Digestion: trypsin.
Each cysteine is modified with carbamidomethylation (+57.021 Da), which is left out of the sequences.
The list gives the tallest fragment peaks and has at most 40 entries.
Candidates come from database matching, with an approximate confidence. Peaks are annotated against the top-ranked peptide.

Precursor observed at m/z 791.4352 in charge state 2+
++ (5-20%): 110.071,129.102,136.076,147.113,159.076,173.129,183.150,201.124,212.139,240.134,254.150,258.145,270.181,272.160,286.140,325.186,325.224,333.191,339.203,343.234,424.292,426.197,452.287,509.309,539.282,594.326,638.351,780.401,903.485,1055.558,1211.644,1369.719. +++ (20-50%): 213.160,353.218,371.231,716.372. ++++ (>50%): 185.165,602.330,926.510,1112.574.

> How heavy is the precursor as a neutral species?
1580.856 Da. Working: subtract the proton mass 1.00728 from the m/z, then multiply by 2.

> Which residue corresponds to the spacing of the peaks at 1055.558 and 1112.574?
The difference is 57.016, which corresponds to glycine (G), residue mass 57.021.

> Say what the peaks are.
m/z 129.10: y1-H2O+
m/z 147.11: y1+
m/z 159.08: internal-GT
m/z 173.13: internal-TV-CO
m/z 185.17: a2+
m/z 201.12: internal-TV
m/z 213.16: b2+
m/z 240.13: internal-GTV-H2O
m/z 254.15: internal-LGT-H2O
m/z 258.15: internal-GTV
m/z 270.18: b3+
m/z 272.16: internal-LGT
m/z 286.14: internal-VGE
m/z 325.19: internal-PIN
m/z 333.19: y2+
m/z 343.23: a4+
m/z 353.22: b4-H2O+
m/z 371.23: b4+
m/z 452.29: b5-H2O+
m/z 509.31: b6-H2O+
m/z 594.33: internal-PINPTA
m/z 602.33: y5+
m/z 638.35: b7-H2O+
m/z 716.37: y6+
m/z 926.51: y8+
m/z 1055.56: y9+
m/z 1112.57: y10+
m/z 1211.64: y11+
m/z 1369.72: y13+

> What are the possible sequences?
VLGTVGEPINPTAWK - near certain

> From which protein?
Acetyl-coenzyme A synthetase (acsA, O25686, Helicobacter pylori), residues 388 to 402.

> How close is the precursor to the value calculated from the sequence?
Computed m/z 791.4354, giving -0.3 ppm error.

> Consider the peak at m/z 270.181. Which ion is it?
For m/z 270.181, the assignment is b3+: the first 3 residues (VLG), charge 1+.